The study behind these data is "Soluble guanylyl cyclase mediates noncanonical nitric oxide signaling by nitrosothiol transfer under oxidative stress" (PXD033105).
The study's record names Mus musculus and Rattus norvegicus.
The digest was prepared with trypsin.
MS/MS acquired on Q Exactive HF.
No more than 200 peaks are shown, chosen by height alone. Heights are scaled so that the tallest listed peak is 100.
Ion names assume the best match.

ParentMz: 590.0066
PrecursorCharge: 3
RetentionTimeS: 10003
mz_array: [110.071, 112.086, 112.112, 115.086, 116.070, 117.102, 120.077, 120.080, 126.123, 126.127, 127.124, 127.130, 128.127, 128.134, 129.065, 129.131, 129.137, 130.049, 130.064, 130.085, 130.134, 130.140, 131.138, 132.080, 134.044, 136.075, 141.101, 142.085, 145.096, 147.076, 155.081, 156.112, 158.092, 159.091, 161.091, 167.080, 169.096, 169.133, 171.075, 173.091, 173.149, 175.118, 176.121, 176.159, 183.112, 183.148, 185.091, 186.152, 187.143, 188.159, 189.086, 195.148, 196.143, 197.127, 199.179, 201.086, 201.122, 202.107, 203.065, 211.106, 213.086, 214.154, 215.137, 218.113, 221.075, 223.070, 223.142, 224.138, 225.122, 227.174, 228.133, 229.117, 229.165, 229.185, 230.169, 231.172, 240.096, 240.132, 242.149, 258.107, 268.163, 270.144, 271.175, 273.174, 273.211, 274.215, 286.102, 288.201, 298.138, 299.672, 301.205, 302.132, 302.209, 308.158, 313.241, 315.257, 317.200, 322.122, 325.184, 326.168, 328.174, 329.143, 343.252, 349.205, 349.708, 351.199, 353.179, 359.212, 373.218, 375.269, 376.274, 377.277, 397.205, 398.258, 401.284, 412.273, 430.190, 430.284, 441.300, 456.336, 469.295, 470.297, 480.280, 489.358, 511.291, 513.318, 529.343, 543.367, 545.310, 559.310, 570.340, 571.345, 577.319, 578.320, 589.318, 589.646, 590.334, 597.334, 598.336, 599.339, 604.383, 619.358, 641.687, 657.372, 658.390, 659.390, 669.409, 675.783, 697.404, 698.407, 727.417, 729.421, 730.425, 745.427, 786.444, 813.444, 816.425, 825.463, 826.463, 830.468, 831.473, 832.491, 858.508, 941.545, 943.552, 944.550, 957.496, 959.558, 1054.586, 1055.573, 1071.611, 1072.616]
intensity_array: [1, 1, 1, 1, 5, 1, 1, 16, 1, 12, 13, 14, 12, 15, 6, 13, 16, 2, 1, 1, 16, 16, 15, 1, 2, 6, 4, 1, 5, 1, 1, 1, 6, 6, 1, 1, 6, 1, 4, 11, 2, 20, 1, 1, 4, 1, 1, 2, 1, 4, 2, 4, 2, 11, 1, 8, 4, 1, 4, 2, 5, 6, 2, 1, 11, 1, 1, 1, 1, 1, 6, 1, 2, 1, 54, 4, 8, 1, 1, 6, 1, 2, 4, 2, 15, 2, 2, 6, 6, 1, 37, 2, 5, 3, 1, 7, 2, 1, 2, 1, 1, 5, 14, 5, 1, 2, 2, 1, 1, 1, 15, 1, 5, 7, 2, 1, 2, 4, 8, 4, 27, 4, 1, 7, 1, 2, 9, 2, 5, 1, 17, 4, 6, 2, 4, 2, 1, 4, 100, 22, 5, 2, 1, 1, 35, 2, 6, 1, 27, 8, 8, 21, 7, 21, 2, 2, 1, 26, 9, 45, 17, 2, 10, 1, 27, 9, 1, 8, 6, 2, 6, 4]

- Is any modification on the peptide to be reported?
  Yes. To report: a TMT 6/10/11-plex tag on the N-terminus.

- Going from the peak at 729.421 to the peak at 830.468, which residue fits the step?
  gap=101.047; residue=threonine (T); residue mass=101.048

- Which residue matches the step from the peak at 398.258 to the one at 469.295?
  The residue matching the gap of 71.037 is alanine (A), residue mass 71.037.

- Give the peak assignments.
  175.118: y1+
288.201: y2+
401.284: y3+
529.343: y4+
658.390: y5+
729.421: y6+
830.468: y7+
943.552: y8+
1071.611: y9+
301.205: b1+
398.258: b2+
469.295: b3+
598.336: b4+
697.404: b5+
825.463: b6+
158.092: y1-NH3+
271.175: y2-NH3+
813.444: y7-NH3+
1054.586: y9-NH3+
273.211: a1+
441.300: a3+
570.340: a4+
669.409: a5+
141.101: int(PA-CO)
145.096: int(TA-CO)
155.081: int(TA-H2O)
169.096: int(PA)
173.091: int(TA)
187.143: int(IT-CO)
197.127: int(IT-H2O)
199.179: int(LL-CO)
201.086: int(AE)
201.122: int(EV-CO)
211.106: int(EV-H2O)
214.154: int(QI-CO)
215.137: int(IT)
227.174: int(LL)
228.133: int(VQ)
229.117: int(EV)
240.096: int(EQ-H2O)
242.149: int(QI)
258.107: int(EQ)
298.138: int(PAE)
302.132: int(TAE)
329.143: int(AEQ)
397.205: int(PAEV)
430.190: int(TAEQ)
112.086: immonium R-NH3
230.169: whole tag
126.123: tag reporter
126.127: tag reporter
127.124: tag reporter
127.130: tag reporter
128.127: tag reporter
128.134: tag reporter
129.131: tag reporter
129.137: tag reporter
130.134: tag reporter
130.140: tag reporter
131.138: tag reporter
176.121: y1+ iso1
231.172: whole tag iso1
274.215: a1+ iso1
302.209: b1+ iso1
470.297: b3+ iso1
571.345: a4+ iso1
599.339: b4+ iso1
659.390: y5+ iso1
698.407: b5+ iso1
730.425: y6+ iso1
826.463: b6+ iso1
831.473: y7+ iso1
944.550: y8+ iso1
1072.616: y9+ iso1

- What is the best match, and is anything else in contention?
  [TMT6plex]-APAEVQITAEQLLR
Reliability: very strong, 99%